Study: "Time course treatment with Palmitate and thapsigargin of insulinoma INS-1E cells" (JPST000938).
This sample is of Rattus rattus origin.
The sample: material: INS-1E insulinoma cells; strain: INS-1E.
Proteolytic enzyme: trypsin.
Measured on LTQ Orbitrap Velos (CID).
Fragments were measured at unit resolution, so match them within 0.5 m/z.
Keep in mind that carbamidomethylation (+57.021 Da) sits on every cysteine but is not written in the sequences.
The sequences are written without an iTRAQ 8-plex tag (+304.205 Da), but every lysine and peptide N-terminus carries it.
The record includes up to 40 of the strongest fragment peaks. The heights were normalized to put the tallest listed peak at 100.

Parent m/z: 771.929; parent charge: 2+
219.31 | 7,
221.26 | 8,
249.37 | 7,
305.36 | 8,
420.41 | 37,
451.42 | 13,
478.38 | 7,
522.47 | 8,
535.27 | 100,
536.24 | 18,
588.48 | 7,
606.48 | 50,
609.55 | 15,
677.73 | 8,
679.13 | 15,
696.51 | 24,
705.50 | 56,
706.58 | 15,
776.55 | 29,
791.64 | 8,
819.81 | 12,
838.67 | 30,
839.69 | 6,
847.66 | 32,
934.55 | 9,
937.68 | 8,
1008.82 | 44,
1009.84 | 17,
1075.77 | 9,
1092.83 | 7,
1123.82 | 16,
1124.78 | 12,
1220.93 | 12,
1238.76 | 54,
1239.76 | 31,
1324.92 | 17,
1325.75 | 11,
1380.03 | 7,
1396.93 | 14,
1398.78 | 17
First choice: DDAVAASSAK
Confidence: 0.99
Lower-ranked matches: none
Modifications: only the fixed ones; Matched intensity: 69%; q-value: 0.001; Protein match: Protein diaphanous homolog 1 (Diaph1, F1M775); Observed mass: 1541.843 Da
Labelled peaks: 535.27 b2, 705.50 b4, 606.48 b3, 1008.82 y8, 420.41 b1, 847.66 b6, 838.67 y6, 776.55 b5, 696.51 y4, 536.24 b2 13C, 1009.84 y8 13C, 1123.82 y9, 609.55 y3, 706.58 b4 13C, 451.42 y1, 1124.78 y9 13C, 934.55 b7, 937.68 y7, 522.47 y2, 1092.83 b9, 588.48 b3-H2O, 839.69 y6 13C